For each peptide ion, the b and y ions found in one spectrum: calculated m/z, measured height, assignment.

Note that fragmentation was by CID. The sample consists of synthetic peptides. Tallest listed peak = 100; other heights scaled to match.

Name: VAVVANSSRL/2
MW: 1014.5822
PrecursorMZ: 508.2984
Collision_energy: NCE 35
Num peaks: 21
171.113 18 b2+
270.181 39 b3+
288.203 11 y2+
324.177 2 y6++
369.250 25 b4+
373.711 3 y7++
375.235 17 y3+
423.246 44 y8++
440.287 29 b5+
442.751 100 b9++
458.764 9 y9++
462.267 16 y4+
554.330 6 b6+
576.310 52 y5+
641.362 6 b7+
647.347 91 y6+
728.394 11 b8+
746.416 65 y7+
845.484 30 y8+
884.495 12 b9+
916.521 3 y9+

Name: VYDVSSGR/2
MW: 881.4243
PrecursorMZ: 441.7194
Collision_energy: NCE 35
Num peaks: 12
175.119 2 y1+
232.140 2 y2+
263.139 34 b2+
319.172 8 y3+
378.166 21 b3+
392.185 2 y7++
406.204 33 y4+
477.234 13 b4+
505.273 18 y5+
564.266 3 b5+
620.300 100 y6+
783.363 6 y7+

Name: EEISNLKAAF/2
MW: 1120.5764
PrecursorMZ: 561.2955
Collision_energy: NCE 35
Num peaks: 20
166.086 49 y1+
237.123 22 y2+
259.092 29 b2+
308.160 12 y3+
372.177 12 b3+
432.253 34 y8++
436.255 100 y4+
443.237 8 b8++
459.209 3 b4+
478.756 36 b9++
496.774 2 y9++
549.340 41 y5+
573.251 3 b5+
663.382 29 y6+
686.336 17 b6+
750.414 83 y7+
814.430 8 b7+
863.499 42 y8+
885.468 14 b8+
956.505 69 b9+

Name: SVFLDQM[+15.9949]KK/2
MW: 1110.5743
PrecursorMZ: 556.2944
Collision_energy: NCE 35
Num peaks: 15
187.108 7 b2+
275.208 1 y2+
334.176 15 b3+
389.710 3 y6++
422.243 3 y3+
447.260 3 b4+
463.244 100 y7++
512.778 5 y8++
550.302 9 y4+
562.287 1 b5+
665.329 23 y5+
778.413 21 y6+
837.381 3 b7+
925.481 24 y7+
965.476 2 b8+

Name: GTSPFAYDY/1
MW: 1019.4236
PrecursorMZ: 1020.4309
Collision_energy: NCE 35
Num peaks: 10
297.108 2 y2+
460.171 1 y3+
490.230 3 b5+
531.209 5 y4+
561.267 13 b6+
678.277 4 y5+
724.330 37 b7+
775.330 100 y6+
839.357 33 b8+
862.362 31 y7+

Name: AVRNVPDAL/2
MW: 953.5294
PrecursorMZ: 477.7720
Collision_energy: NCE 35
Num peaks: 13
203.139 7 y2+
318.166 2 y3+
319.193 3 b6++
327.214 3 b3+
376.706 4 b7++
412.225 81 b8++
415.219 89 y4+
441.257 3 b4+
540.325 100 b5+
637.378 2 b6+
752.405 17 b7+
784.431 4 y7+
823.442 15 b8+

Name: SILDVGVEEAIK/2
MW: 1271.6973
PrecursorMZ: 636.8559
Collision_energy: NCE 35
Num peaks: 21
201.123 11 b2+
260.197 2 y2+
314.207 7 b3+
331.234 4 y3+
429.234 13 b4+
460.277 9 y4+
528.303 38 b5+
536.798 32 y10++
585.324 8 b6+
589.319 17 y5+
593.340 1 y11++
684.393 9 b7+
688.388 13 y6+
745.409 100 y7+
813.435 7 b8+
844.477 23 y8+
942.478 4 b9+
959.504 37 y9+
1013.515 6 b10+
1072.589 54 y10+
1126.599 20 b11+

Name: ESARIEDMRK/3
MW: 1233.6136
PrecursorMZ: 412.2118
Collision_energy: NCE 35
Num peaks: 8
217.631 100 y3++
275.144 60 y4++
396.208 40 y6++
401.190 60 b7++
509.777 20 y8++
544.761 40 b9++
549.281 20 y4+
553.293 60 y9++

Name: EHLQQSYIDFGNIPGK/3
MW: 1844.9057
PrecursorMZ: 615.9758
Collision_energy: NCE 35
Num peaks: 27
204.134 2 y2+
301.187 33 y3+
366.706 3 y7++
414.271 2 y4+
424.219 3 y8++
443.706 6 b7++
480.761 6 y9++
500.248 14 b8++
528.314 3 y5+
557.762 13 b9++
562.293 1 y10++
585.336 15 y6+
605.809 2 y11++
631.296 7 b10++
659.807 4 b11++
669.838 1 y12++
716.828 7 b12++
723.342 1 b6+
732.404 9 y7+
773.370 100 b13++
821.897 3 b14++
847.431 17 y8+
850.407 2 b15++
886.405 9 b7+
960.515 5 y9+
999.489 3 b8+
1114.516 2 b9+